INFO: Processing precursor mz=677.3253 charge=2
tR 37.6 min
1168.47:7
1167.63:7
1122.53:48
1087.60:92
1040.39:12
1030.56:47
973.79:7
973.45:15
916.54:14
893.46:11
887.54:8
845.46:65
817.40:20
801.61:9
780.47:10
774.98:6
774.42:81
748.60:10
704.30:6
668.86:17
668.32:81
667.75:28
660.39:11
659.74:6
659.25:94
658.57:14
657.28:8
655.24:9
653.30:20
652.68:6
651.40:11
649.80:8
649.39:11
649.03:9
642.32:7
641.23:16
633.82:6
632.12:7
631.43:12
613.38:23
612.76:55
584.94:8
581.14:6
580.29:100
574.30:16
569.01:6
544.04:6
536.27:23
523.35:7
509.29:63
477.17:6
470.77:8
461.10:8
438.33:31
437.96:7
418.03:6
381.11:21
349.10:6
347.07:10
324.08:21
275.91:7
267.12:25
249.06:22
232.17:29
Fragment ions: y2 232.17; y3 347.07; y4 461.10; y5 574.30; y7 774.42; y8 845.46; y9 916.54; y10 973.45; y11 1030.56; y12 1087.60; y13(2+) 612.76; b2 267.12; b3 324.08; b4 381.11; b5 438.33; b6 509.29; b7 580.29; b9 780.47; b10 893.46; b12 1122.53; y6-H2O 657.28; b2-H2O 249.06; parent-H2O(2+) 668.32; b7 13C 581.14
Matches:
- [Acetyl]-SHGGGAAVTLNDGR [0.99]
Mods: acetylation on the N-terminus
Precursor mass error: -5.3 ppm
Intensity explained: 64%
Bonds covered: 11 of 13
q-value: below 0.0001
Protein: NADP-dependent oxidoreductase domain-containing protein (AB1Y20_017853, A0AB34JMG1)
Species: Prymnesium parvum
Order not fixed by the main ion series: V8-T9, G13-R14

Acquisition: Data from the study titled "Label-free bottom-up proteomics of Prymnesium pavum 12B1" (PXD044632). The sample was sourced from Prymnesium parvum. Sample details: strain: 12B1; material: lyophilized cell pellet; extract: tryptic peptides (urea/SDS lysate). Proteins were cut into peptides with trypsin. Acquisition: CID on Orbitrap Fusion. Expect fragment mass errors of up to 0.5 m/z.